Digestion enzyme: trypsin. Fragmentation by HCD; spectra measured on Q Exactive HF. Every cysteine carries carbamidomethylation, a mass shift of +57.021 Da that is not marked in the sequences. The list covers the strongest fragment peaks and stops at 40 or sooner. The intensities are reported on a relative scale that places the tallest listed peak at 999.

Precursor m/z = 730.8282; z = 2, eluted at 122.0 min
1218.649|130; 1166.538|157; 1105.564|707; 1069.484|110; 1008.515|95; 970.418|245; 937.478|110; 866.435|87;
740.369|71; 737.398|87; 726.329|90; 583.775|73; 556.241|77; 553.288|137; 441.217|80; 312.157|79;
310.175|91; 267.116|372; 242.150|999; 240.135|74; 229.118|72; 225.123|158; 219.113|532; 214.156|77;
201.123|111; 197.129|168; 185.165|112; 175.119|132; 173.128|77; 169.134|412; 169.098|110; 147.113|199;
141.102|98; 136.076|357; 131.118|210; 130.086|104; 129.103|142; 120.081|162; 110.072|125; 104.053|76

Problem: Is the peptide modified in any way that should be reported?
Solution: No, none.

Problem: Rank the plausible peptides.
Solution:
- YMPVDDALDMYK, 99%

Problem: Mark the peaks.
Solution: 147.113 = y1, 310.175 = y2, 441.217 = y3, 556.241 = y4, 740.369 = y6, 970.418 = y8, 1069.484 = y9, 1166.538 = y10, 583.775 = y10(2+), 129.103 = y1-H2O, 130.086 = y1-NH3, 267.116 = a2, 312.157 = internal PVD, 104.053 = Imm-M, 136.076 = Imm-Y

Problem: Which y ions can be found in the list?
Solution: y1, y2, y3, y4, y6, y8, y9 and y10.

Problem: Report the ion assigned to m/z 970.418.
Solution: That's y8 at m/z 970.418, in other words the last 8 residues (DDALDMYK), charge 1+.

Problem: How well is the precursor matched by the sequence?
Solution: Calculation gives m/z 730.8254, hence an error of +3.8 ppm.

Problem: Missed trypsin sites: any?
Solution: No site was missed.